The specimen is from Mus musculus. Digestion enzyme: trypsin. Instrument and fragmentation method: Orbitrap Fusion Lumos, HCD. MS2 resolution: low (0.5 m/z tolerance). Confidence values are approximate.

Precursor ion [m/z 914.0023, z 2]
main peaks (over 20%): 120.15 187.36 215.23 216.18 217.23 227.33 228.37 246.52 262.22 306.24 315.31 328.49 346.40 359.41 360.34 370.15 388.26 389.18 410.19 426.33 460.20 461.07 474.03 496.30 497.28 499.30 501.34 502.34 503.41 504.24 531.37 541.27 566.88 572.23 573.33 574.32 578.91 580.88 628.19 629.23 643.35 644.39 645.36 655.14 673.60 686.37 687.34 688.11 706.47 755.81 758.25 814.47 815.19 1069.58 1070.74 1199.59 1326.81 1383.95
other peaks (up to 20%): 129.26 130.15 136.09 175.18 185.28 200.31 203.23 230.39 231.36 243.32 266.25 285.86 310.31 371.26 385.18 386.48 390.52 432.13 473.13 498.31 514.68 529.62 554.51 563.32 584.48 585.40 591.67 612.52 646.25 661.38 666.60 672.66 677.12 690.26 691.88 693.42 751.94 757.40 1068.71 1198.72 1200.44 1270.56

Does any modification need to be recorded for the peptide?
No modification to report.

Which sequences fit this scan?
1) INSENAEALAQLLTLAR (very strong, 99%)

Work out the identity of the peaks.
175.18 y1, 460.20 y4, 573.33 y5, 686.37 y6, 814.47 y7, 1069.58 y10, 1198.72 y11, 315.31 b3, 629.23 b6, 758.25 b7, 541.27 b5-NH3